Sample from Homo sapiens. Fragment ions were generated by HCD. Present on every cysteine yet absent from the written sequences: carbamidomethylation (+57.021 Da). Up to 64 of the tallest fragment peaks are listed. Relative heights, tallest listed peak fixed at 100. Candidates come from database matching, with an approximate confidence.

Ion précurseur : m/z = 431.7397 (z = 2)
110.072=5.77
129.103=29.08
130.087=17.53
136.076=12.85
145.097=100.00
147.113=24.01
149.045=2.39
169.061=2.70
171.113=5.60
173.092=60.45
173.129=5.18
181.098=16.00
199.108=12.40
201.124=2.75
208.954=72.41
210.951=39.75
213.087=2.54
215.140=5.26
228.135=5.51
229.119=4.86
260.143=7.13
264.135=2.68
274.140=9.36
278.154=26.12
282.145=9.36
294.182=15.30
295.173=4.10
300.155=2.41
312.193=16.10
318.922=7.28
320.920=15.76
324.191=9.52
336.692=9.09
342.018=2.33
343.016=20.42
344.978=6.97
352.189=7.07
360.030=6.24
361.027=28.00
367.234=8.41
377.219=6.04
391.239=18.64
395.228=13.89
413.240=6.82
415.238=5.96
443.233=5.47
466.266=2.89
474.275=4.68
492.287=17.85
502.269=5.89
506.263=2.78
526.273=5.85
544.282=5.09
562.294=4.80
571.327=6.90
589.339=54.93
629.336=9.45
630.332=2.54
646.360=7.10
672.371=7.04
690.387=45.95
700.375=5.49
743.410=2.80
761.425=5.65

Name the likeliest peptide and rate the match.
  TATPTIMK (confident, 99%)

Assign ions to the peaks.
{"145.097": "a2", "173.092": "b2", "589.339": "y5", "690.387": "y6", "129.103": "y1-H2O", "278.154": "y2", "147.113": "y1", "391.239": "y3", "492.287": "y4", "130.087": "y1-NH3", "312.193": "int PTI", "181.098": "int TP-H2O", "294.182": "int PTI-H2O", "199.108": "int TP", "274.140": "b3", "282.145": "int TPT-H2O", "336.692": "y6-H2O++", "260.143": "y2-H2O", "672.371": "y6-H2O", "571.327": "y5-H2O", "413.240": "int TPTI", "761.425": "y7", "171.113": "int TP-CO", "443.233": "int PTIM", "215.140": "int TI", "474.275": "y4-H2O", "295.173": "y5++", "743.410": "y7-H2O", "300.155": "int TPT"}